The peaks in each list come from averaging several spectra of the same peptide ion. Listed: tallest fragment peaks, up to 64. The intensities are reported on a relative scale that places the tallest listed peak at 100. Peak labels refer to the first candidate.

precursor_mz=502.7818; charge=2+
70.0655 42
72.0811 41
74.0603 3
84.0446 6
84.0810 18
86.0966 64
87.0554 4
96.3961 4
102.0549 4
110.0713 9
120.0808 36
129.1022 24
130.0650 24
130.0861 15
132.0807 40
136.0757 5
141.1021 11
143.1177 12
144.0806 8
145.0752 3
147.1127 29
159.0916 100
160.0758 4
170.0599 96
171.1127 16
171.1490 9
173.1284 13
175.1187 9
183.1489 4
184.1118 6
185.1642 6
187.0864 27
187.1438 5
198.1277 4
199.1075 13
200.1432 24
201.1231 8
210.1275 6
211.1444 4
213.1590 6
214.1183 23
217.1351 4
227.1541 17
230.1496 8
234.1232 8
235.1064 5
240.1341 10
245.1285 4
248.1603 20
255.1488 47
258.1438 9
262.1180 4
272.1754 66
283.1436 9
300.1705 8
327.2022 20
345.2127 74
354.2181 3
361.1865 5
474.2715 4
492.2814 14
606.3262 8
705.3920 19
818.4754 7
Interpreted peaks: y1 +K at 147.1127, y2 +T at 248.1603, y3 +P at 345.2127, y4 +F at 492.2814, y5 +N at 606.3262, y6 +V at 705.3920, y7 +I at 818.4754, b2 +WI at 300.1705, y1-18 at 129.1022, y1-17 at 130.0861, y2-18 at 230.1496, y3-18 at 327.2022, y4-18 at 474.2715, a2 at 272.1754, PT-28 internal at 171.1127, IV-28 internal at 185.1642, PT internal at 199.1075, IV internal at 213.1590, VN internal at 214.1183, FP-28 internal at 217.1351, NF-28 internal at 234.1232, FP internal at 245.1285, NF internal at 262.1180, VNF internal at 361.1865, immonium P at 70.0655, immonium V at 72.0811, immonium T at 74.0603, immonium K-17 at 84.0810, immonium L/I at 86.0966, immonium N at 87.0554, immonium F at 120.0808, immonium W at 159.0916
Shortlist:
- WIVNFPTK [99%]
Mods: none; Chemical formula: C50H73N11O11; Explained intensity: 62%; Bond coverage: 7 of 7

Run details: Biological source: Escherichia coli. The method of fragmentation was HCD.